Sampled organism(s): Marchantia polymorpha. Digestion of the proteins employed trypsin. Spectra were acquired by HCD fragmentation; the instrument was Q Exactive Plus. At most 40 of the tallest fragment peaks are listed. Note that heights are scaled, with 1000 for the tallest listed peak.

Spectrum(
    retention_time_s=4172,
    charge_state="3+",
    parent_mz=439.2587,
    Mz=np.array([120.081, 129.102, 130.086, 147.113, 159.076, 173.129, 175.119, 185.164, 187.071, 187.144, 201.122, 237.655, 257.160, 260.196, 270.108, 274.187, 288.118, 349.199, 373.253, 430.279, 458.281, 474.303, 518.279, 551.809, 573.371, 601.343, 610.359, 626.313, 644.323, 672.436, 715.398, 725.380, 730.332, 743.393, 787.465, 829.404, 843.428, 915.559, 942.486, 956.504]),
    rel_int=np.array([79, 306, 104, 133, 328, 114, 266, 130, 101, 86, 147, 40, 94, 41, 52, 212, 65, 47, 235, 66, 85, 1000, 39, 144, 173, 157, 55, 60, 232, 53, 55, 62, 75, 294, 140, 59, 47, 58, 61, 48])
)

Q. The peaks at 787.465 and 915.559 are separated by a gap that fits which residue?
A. The step is 128.094; lysine (K) has residue mass 128.095 and matches it.

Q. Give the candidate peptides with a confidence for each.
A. {"DATLKDVVTVVR": "99%"}

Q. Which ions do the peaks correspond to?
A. y4 at 474.303 | a2 at 159.076 | b7 at 743.393 | y1 at 175.119 | y3 at 373.253 | b6 at 644.323 | y2 at 274.187 | y5 at 573.371 | int(VT) at 201.122 | y7 at 787.465 | int(VT-CO) at 173.129 | b2 at 187.071 | y2-NH3 at 257.160 | y8++ at 458.281 | b3 at 288.118 | b7-H2O at 725.380 | b6-H2O at 626.313 | y8 at 915.559 | a7 at 715.398 | y6 at 672.436 | b3-H2O at 270.108 | y4++ at 237.655

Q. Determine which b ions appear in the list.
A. b2, b3, b6 and b7.

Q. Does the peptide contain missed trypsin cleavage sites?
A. 1, located after K5.